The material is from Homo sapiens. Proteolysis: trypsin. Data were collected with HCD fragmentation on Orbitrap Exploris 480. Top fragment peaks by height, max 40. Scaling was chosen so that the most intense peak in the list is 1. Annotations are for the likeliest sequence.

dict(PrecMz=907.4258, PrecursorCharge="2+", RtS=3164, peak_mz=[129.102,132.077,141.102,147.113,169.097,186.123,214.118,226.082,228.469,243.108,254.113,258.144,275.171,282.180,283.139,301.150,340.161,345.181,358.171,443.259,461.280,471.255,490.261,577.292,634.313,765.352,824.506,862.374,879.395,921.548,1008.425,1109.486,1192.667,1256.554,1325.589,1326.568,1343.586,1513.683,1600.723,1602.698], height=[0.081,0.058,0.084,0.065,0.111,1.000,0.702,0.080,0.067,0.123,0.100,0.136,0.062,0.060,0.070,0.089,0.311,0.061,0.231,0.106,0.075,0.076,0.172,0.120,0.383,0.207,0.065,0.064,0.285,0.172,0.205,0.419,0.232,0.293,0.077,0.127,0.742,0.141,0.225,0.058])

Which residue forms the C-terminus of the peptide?
Lysine, i.e. K.

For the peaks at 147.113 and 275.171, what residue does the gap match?
For a gap of 128.058, the match is glutamine (Q), with residue mass 128.059.

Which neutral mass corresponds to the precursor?
1812.837 Da, from (m/z − 1.00728) × 2.

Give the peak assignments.
y1 (147.113), y2 (275.171), y4 (490.261), y5 (577.292), y6 (634.313), y7 (765.352), y8 (879.395), y10 (1109.486), y11 (1256.554), y12 (1343.586), y14 (1513.683), y15 (1600.723), b2 (214.118), b3 (301.150), b4 (358.171), b5 (471.255), y1-H2O (129.102), y2-NH3 (258.144), y8-NH3 (862.374), y12-NH3 (1326.568), b3-H2O (283.139), b4-H2O (340.161), a2 (186.123), a5 (443.259)

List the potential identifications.
* NVSGISFTENMGSSQQK 0.99

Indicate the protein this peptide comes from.
E3 SUMO-protein ligase RanBP2 (RANBP2, P49792), residues 1105 to 1121.